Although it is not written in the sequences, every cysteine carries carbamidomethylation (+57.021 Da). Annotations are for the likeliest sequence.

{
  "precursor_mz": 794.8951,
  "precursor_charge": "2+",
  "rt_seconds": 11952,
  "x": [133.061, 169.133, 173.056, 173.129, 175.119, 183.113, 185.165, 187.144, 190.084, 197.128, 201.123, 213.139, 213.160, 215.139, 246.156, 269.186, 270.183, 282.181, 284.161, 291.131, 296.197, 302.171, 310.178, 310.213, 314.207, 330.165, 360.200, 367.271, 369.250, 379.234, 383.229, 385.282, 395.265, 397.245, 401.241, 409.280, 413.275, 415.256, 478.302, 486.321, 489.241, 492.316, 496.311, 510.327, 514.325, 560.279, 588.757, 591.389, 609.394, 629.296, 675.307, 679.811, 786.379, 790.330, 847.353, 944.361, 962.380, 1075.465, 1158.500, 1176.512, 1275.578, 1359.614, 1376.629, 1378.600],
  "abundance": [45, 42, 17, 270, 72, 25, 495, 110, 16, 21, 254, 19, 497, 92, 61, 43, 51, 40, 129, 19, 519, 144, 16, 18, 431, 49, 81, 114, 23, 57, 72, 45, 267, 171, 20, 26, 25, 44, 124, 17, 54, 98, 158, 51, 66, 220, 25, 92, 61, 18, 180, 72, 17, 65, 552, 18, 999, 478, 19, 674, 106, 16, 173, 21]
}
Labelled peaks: {"y1 +R": 175.119, "y2 +A": 246.156, "y3 +N": 360.200, "y4 +E": 489.241, "y5 +A": 560.279, "y6 +D": 675.307, "y7 +D": 790.330, "y8 +G": 847.353, "y9 +N(deam)": 962.380, "y10 +I": 1075.465, "y11 +T": 1176.512, "y11^2": 588.757, "y12 +V": 1275.578, "y13 +T": 1376.629, "b2 +IV": 213.160, "b3 +T": 314.207, "b4 +V": 413.275, "b5 +T": 514.325, "y9-H2O": 944.361, "y11-H2O": 1158.500, "y13-H2O^2": 679.811, "b3-H2O": 296.197, "b4-H2O": 395.265, "b5-H2O": 496.311, "b6-H2O": 609.394, "a2": 185.165, "a4": 385.282, "precursor-NH3^2": 786.379, "int(N(deam)G)": 173.056, "int(VT-CO)": 173.129, "int(VT-H2O)": 183.113, "int(TI-CO)": 187.144, "int(TI-H2O)": 197.128, "int(VT)": 201.123, "int(TI)": 215.139, "int(TVT-H2O)": 284.161, "int(TVT)": 302.171, "int(TIN(deam))": 330.165, "int(VTVT)": 401.241, "int(TVTI)": 415.256}
Candidates, best first: {"IVTVTIN(deam)GDDAENAR": 0.99}
Modified residues: deamidation on N7
Calculated monoisotopic mass: 1587.7740 Da
Error: +1.0 ppm
Cleavages seen: 13 of 14
Protein match: ADP-sugar pyrophosphatase (NUDT5, Q9UKK9)
Observed mass: 1587.776 Da
Order taken from the database: I1-V2

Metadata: Source species: Homo sapiens. Fragmentation technique: HCD.